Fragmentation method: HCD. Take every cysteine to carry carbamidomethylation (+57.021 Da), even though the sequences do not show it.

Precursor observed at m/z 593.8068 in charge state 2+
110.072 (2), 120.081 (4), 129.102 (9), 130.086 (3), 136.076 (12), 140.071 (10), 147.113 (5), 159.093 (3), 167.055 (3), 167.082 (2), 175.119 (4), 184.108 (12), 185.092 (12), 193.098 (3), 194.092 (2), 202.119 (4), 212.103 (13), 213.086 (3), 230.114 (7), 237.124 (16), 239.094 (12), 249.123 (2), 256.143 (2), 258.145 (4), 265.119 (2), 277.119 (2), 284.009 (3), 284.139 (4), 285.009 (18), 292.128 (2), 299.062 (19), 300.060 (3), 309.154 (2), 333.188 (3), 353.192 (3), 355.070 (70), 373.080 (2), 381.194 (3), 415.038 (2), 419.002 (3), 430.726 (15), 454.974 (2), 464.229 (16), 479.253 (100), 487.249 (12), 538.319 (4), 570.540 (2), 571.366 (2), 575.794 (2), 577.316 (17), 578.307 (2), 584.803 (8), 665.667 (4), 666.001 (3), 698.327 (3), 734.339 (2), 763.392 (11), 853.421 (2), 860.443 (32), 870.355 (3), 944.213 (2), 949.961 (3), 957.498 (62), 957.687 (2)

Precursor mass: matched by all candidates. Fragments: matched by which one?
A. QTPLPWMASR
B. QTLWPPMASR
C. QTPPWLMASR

(C)
Matched b and y fragment ions: 8 for A, 6 for B and 10 for C.

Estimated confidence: very high
Fragment assignments: 159.093 immonium W, 175.119 y_1, 202.119 a_2, 212.103 b_2-H2O, 213.086 b_2-NH3, 230.114 b_2, 256.143 int(PW-CO), 284.139 int(PW), 309.154 b_3-H2O, 333.188 y_3, 381.194 int(PPW), 430.726 y_7++, 464.229 y_4, 479.253 y_8++, 577.316 y_5, 584.803 prec-H2O++, 763.392 y_6, 860.443 y_7, 957.498 y_8